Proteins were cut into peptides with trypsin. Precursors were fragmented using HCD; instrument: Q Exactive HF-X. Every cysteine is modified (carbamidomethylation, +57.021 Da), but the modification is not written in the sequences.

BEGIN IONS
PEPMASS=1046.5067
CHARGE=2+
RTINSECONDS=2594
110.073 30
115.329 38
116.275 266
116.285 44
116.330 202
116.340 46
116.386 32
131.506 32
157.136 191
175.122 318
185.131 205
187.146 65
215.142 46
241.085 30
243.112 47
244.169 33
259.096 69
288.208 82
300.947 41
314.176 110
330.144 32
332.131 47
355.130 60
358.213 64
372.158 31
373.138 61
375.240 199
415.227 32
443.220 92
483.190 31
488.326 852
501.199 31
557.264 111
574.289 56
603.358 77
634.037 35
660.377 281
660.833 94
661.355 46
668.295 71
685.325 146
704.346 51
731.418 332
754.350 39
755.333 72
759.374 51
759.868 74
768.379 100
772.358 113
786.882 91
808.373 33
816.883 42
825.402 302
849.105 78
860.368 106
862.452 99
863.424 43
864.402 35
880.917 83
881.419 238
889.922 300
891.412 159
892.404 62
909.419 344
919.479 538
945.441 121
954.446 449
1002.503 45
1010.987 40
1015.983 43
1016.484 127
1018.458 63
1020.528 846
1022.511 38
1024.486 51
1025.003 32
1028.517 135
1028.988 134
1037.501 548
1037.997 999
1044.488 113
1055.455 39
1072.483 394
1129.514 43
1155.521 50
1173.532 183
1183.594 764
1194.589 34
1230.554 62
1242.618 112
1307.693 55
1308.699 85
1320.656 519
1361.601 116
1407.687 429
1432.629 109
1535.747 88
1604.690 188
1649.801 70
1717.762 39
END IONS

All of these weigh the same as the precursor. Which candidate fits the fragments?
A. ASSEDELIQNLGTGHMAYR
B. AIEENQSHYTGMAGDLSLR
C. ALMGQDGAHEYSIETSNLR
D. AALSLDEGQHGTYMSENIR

B, namely AIEENQSHYTGMAGDLSLR.

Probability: 99%
Labelled peaks: 110.07 [H immonium], 157.14 [a2], 175.12 [y1], 185.13 [b2], 241.09 [internal EE-H2O], 243.11 [internal NQ], 259.10 [internal EE], 288.21 [y2], 314.18 [b3], 330.14 [internal NQS], 355.13 [internal EEN-H2O], 358.21 [y3-NH3], 372.16 [internal ENQ], 373.14 [internal EEN], 375.24 [y3], 415.23 [a4], 443.22 [b4], 488.33 [y4], 501.20 [internal EENQ], 557.26 [b5], 603.36 [y5], 660.38 [y6], 660.83 [y12(2+)], 668.30 [b6-NH3], 685.33 [b6], 704.35 [y13(2+)], 731.42 [y7], 754.35 [b7-H2O], 755.33 [b7-NH3], 759.37 [y14-H2O(2+)], 759.87 [y14-NH3(2+)], 768.38 [y14(2+)], 772.36 [b7], 816.88 [y15-NH3(2+)], 825.40 [y15(2+)], 862.45 [y8], 880.92 [y16-H2O(2+)], 881.42 [a8], 889.92 [y16(2+)], 891.41 [b8-H2O], 909.42 [b8], 919.48 [y9], 945.44 [y17-H2O(2+)], 954.45 [y17(2+)], 1010.99 [y18(2+)], 1020.53 [y10], 1037.50 [precursor-H2O(2+)], 1038.00 [precursor-NH3(2+)], 1044.49 [a9], 1055.46 [b9-NH3], 1072.48 [b9], 1155.52 [b10-H2O], 1173.53 [b10], 1183.59 [y11], 1230.55 [b11], 1320.66 [y12], 1361.60 [b12], 1407.69 [y13], 1432.63 [b13], 1535.75 [y14], 1604.69 [b15], 1649.80 [y15], 1717.76 [b16]